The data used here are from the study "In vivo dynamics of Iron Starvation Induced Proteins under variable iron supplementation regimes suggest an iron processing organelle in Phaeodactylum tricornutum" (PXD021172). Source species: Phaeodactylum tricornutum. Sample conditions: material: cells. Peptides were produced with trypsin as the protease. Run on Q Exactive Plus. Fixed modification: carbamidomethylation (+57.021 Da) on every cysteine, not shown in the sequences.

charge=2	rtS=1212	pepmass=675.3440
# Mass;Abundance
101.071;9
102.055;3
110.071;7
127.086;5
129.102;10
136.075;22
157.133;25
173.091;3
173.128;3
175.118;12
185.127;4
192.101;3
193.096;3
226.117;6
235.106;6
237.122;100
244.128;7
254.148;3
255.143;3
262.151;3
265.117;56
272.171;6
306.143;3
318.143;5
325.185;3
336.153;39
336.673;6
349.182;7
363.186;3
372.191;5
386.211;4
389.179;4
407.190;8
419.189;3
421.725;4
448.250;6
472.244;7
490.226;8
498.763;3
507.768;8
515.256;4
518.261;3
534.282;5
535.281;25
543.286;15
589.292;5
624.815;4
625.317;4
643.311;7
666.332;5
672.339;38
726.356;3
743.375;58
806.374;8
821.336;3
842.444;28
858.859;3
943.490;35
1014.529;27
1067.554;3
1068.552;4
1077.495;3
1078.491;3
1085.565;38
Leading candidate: TYAATVAHSVSSR
Probability correct: 99%
Mods: none
Chemical formula: C57H92N18O20
Calculated mass: 1348.6735 Da
Share of listed intensity explained: 84%
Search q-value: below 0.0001
Residues the ladder does not order: none
Fragment annotation: 175.118 [y1], 262.151 [y2], 349.182 [y3], 448.250 [y4], 535.281 [y5], 672.339 [y6], 336.673 [y6++], 743.375 [y7], 372.191 [y7++], 842.444 [y8], 421.725 [y8++], 943.490 [y9], 472.244 [y9++], 1014.529 [y10], 507.768 [y10++], 1085.565 [y11], 543.286 [y11++], 624.815 [y12++], 265.117 [b2], 336.153 [b3], 407.190 [b4], 726.356 [y7-NH3], 363.186 [y7-H2O++], 498.763 [y10-H2O++], 1067.554 [y11-H2O], 534.282 [y11-H2O++], 318.143 [b3-H2O], 389.179 [b4-H2O], 490.226 [b5-H2O], 589.292 [b6-H2O], 237.122 [a2], 666.332 [parent-H2O++], 173.091 [internal AT], 226.117 [internal AAT-H2O], 235.106 [internal YA], 244.128 [internal AAT], 306.143 [internal YAA], 110.071 [immonium H], 136.075 [immonium Y], 625.317 [y12++ isotope], 1068.552 [y11-H2O isotope]